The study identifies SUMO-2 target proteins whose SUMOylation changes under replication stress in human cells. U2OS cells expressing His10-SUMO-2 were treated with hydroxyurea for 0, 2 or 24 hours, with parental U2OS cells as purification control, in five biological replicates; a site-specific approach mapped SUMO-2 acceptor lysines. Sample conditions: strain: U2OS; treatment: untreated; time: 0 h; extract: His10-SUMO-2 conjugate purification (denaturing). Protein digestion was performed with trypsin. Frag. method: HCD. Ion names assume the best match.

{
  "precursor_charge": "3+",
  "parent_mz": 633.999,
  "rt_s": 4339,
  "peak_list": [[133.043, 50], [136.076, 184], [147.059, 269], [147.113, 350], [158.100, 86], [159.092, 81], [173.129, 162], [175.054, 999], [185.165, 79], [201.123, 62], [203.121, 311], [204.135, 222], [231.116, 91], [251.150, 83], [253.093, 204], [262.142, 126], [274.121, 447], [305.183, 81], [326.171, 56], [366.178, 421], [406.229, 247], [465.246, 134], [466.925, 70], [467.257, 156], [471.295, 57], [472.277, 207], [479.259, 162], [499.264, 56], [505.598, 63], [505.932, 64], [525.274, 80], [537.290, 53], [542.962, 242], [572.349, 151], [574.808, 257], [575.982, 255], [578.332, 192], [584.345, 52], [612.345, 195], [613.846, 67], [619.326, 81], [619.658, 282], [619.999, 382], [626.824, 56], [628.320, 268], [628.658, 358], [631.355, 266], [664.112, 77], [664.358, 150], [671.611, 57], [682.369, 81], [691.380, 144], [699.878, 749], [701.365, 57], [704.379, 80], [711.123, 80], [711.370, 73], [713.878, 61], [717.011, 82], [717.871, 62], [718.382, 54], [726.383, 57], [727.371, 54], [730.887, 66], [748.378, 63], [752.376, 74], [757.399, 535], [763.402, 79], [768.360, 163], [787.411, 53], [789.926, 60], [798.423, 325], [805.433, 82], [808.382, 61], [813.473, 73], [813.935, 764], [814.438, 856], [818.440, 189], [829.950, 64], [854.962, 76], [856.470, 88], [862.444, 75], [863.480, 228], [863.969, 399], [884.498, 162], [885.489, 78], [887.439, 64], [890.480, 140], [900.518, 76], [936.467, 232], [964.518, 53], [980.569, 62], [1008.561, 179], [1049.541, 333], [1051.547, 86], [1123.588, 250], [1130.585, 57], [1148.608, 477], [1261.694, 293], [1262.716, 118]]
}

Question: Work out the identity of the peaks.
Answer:
ion	m/z
a1	147.059
y1	147.113
b1	175.054
y2	204.135
HL internal	251.150
DH internal	253.093
b2	274.121
y3	305.183
LDH internal	366.178
y4	406.229
VLDH internal	465.246
LDHL internal	479.259
y9^2	525.274
y14^3	542.962
y10^2	574.808
y15^3	575.982
precursor-17^3	628.320
precursor-17^3 isotope	628.658
y11^2	631.355
y12^2	699.878
b6	752.376
y13^2	757.399
y14^2	813.935
y14^2 isotope	814.438
y15-17^2	854.962
y9	1049.541
y10	1148.608
y11	1261.694

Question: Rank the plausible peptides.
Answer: (carb)-MVLDHLVIQRMDTTGK, probability 0.99